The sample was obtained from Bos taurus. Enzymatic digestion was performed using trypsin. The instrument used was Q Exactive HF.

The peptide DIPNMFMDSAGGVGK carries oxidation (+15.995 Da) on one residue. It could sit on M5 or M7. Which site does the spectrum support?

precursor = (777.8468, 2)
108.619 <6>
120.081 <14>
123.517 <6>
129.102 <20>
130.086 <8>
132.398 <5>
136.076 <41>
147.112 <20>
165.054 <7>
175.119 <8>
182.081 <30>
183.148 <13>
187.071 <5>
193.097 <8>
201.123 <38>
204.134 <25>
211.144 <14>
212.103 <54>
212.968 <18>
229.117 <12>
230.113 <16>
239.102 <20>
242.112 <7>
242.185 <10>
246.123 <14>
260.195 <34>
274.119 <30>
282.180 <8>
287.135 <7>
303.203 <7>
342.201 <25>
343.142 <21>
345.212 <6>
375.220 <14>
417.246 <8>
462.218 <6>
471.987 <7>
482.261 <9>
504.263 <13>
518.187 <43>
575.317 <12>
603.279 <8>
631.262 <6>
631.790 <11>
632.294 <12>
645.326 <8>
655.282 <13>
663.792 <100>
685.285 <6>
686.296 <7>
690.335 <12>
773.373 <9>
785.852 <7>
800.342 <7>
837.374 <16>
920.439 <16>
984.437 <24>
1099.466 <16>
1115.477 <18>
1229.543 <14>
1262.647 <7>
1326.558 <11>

Ion(s) y(9) at 837.374 and y(10) at 984.437: match for M7, no match for M5. With the modification at M7, the peptide reads DIPNMFM(ox)DSAGGVGK.

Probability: 99%
Peak labels:
mz,ion
663.792,y(13)²⁺
201.123,a(2)
204.134,y(2)
984.437,y(10)
343.142,PNM internal
129.102,y(1)-H2O
147.112,y(1)
1115.477,y(11)
837.374,y(9)
920.439,y(10)-CH4SO
120.081,F immonium
1229.543,y(12)
655.282,y(13)-NH3²⁺
690.335,y(8)
229.117,b(2)
632.294,y(13)-CH4SO²⁺ M+1
575.317,y(7)
631.790,y(13)-CH4SO²⁺
1326.558,y(13)
773.373,y(9)-CH4SO
417.246,y(5)
130.086,y(1)-NH3
303.203,y(3)